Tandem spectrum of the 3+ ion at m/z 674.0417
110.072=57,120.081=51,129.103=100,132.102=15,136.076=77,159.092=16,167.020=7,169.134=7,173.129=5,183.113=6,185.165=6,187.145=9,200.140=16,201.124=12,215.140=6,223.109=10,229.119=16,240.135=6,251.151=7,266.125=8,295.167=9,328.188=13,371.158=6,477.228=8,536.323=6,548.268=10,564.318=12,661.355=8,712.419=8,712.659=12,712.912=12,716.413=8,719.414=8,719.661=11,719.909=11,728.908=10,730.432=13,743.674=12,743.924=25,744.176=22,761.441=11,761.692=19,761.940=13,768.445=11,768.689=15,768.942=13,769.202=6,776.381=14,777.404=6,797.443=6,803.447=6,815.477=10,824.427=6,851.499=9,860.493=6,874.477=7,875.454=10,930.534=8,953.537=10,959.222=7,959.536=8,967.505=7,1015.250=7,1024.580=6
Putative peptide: LDVVHPAAKTLVDIAKSQD
Probability: 0.99
PTMs: none | Elemental formula: C89H150N24O29 | Calculated monoisotopic mass: 2019.1001 Da | Mass error: +1.6 ppm | Intensity explained: 24% | Cleavages seen: 10 of 18 | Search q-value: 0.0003 | Protein: T-complex protein 1 subunit eta (CCT7, Q99832) | Taxon: Homo sapiens | Measured neutral mass: 2019.103 Da | Stretches of unproven order: L1-D2, K9-L11, D13-I14, K16-D19
Matched peaks:
  110.072 imm H
  229.119 b(2)+
  776.381 y(7)+
  328.188 b(3)+
  564.318 b(5)+
  201.124 a(2)+
  719.909 y(14)-H2O++
  875.454 y(8)+
  728.908 y(14)++
  548.268 y(5)+
  661.355 b(6)+
  266.125 y(5)-NH3++
  477.228 y(4)+
  536.323 a(5)+
  240.135 internal PAA
  797.443 y(15)++
  803.447 b(8)+

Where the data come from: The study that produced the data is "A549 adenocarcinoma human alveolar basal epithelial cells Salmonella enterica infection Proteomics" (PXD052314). Species listed for the study: Escherichia coli and Homo sapiens. Experimental condition: strain: A549; material: cells. The workflow contained no protease digestion step. Instrument: Orbitrap Exploris 480, HCD.